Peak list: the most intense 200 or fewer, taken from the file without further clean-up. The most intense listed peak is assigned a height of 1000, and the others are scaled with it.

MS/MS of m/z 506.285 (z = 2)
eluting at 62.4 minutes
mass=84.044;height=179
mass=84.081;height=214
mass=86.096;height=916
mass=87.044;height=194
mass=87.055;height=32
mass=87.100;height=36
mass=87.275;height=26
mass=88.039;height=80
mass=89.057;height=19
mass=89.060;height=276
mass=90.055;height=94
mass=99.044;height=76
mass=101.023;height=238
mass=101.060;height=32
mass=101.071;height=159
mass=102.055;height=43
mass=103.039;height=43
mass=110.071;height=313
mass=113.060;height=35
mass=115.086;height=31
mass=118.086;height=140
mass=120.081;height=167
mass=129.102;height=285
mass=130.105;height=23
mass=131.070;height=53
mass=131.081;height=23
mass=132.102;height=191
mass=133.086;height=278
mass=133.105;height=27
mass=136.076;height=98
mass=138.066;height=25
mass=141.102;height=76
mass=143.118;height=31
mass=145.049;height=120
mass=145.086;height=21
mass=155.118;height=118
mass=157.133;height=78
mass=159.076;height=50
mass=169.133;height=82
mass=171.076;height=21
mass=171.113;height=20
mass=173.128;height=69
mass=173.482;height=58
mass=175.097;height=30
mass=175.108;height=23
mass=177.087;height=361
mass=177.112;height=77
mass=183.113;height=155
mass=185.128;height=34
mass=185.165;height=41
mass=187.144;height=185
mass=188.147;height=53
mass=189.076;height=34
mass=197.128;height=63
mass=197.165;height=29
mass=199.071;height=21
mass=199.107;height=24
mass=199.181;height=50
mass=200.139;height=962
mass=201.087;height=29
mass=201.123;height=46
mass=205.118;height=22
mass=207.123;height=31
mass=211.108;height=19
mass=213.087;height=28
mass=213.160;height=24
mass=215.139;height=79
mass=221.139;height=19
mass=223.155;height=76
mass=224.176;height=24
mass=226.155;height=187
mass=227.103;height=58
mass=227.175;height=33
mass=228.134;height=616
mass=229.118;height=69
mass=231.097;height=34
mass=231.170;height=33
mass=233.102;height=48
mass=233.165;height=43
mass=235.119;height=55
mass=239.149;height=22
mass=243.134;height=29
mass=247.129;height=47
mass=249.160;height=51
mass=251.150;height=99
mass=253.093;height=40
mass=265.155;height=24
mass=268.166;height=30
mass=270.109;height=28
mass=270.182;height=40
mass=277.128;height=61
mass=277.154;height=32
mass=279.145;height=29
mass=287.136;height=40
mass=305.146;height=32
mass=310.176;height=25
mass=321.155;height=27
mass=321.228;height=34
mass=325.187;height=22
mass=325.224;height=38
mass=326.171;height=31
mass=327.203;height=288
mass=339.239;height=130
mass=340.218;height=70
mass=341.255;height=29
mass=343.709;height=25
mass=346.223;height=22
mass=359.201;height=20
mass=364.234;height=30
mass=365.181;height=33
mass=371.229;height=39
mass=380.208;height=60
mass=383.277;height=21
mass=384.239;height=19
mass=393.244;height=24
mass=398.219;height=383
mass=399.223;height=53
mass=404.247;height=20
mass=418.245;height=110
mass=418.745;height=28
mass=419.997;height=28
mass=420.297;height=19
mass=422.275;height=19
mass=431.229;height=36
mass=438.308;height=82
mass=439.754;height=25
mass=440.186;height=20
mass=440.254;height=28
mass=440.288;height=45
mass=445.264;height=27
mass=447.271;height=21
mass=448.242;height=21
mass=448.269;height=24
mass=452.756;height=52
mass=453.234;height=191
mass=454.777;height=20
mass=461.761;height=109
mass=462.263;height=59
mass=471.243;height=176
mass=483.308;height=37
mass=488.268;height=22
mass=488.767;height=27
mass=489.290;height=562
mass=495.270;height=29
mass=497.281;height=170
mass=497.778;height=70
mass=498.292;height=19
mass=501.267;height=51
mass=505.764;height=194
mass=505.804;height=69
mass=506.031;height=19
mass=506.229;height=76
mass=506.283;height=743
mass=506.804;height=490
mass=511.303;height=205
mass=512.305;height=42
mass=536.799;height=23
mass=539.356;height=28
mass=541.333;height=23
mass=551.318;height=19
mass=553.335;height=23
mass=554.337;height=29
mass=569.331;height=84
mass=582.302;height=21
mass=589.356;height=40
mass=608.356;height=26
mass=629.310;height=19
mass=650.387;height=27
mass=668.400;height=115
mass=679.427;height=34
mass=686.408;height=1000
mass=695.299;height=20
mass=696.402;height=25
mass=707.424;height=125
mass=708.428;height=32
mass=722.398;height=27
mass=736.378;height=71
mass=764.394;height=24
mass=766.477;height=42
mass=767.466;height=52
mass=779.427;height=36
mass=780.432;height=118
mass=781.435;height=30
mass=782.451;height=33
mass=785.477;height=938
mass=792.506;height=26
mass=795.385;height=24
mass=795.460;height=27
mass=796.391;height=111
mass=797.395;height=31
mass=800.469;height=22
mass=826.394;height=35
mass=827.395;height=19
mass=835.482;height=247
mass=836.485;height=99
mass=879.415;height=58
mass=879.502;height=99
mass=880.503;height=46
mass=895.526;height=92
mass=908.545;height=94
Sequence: FLHIPVQSA
Reliability: 95%
Modified residues: none; Theoretical neutral mass: 1010.5549 Da; Matched intensity: 27%; Cleavages seen: 6 of 8; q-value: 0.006; From protein: Threonylcarbamoyladenosine tRNA methylthiotransferase (CDKAL1, Q5VV42); Location: 317-325; Neutral mass: 1010.555 Da
Peak identities: 84.044: Q-NH3 immonium; 86.096: L/I immonium; 87.100: L/I immonium iso1; 90.055: y1; 101.071: Q immonium; 110.071: H immonium; 120.081: F immonium; 159.076: y2-H2O; 177.087: y2; 233.165: a2; 287.136: y3-H2O; 305.146: y3; 325.187: int. PVQ; 364.234: int. LHI; 380.208: b3-H2O; 398.219: b3; 399.223: b3 iso1; 418.245: b7++; 418.745: b7++ iso1; 447.271: int. HIPV; 452.756: b8-H2O++; 461.761: b8++; 462.263: b8++ iso1; 483.308: a4; 497.281: precursor-H2O++; 497.778: precursor-H2O++ iso1; 501.267: y5; 506.283: precursor++; 511.303: b4; 512.305: b4 iso1; 608.356: b5; 679.427: a6; 707.424: b6; 708.428: b6 iso1; 835.482: b7; 836.485: b7 iso1
Probable second peptide in the scan: NIVPKLTEV, charge 2, m/z 506.81; its peaks: 118.086: y1; 228.134: b2; 247.129: y2; 327.203: b3; 589.356: y5; 686.408: y6; 766.477: b7; 785.477: y7; 895.526: b8

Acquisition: Material from Homo sapiens was analysed. Experimental condition: run type: fraction series; strain: SK-N-MC expressing HLA-A*02:01; material: cells; health: Ewing sarcoma; treatment: interferon gamma; dose: 100 IU/mL; time: 24 h; extract: HLA class I peptides (bb7.2 immunoprecipitation); fraction: 10. Digestion protocol: none (no protease). For these measurements the instrument was Orbitrap Fusion and fragmentation was done by HCD.